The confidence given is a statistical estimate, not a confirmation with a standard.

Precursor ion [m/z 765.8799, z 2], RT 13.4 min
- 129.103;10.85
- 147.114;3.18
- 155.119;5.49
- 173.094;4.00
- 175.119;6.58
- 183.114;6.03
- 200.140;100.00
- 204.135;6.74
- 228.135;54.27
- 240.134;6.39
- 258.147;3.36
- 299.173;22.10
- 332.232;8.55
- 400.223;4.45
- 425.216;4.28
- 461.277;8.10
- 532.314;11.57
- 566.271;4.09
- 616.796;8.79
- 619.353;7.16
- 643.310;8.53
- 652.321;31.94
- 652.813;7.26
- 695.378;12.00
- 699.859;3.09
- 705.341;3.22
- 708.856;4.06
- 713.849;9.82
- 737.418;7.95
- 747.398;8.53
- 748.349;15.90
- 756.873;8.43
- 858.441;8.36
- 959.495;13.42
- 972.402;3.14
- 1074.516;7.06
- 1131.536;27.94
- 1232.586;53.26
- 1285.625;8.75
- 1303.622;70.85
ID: NIATGDTYYAEKGK (confidence 99%)
Molecular formula: C67H103N17O24
Calculated monoisotopic mass: 1529.7362 Da
Precursor mass error: +5.9 ppm
Share of listed intensity explained: 86%
Backbone bonds with an ion: 13 of 13
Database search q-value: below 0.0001
Protein's organism: Methanococcus maripaludis
Order taken from the database: none
Ion assignments:
129.103: y1-H2O+
147.114: y1+
173.094: int AT
200.140: a2+
204.135: y2+
228.135: b2+
240.134: int EK-H2O
258.147: int EK
299.173: b3+
332.232: y3+
400.223: b4+
461.277: y4+
532.314: y5+
566.271: y10++
616.796: y11++
643.310: y12-H2O++
652.321: y12++
695.378: y6+
699.859: y13-H2O++
708.856: y13++
756.873: parent-H2O++
858.441: y7+
959.495: y8+
1074.516: y9+
1131.536: y10+
1232.586: y11+
1285.625: y12-H2O+
1303.622: y12+

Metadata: Species listed for the study: Nitratidesulfovibrio vulgaris str. Hildenborough and Methanococcus maripaludis S2. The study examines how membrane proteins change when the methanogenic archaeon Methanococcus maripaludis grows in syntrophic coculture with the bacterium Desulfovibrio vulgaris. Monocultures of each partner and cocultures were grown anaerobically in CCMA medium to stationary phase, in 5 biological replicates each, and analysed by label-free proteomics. Sample conditions: material: whole cells; medium: CCMA medium, anaerobic, 37 °C; time: stationary phase. The protein sample was treated with trypsin for digestion. For these measurements the instrument was Orbitrap Exploris 480 and fragmentation was done by HCD.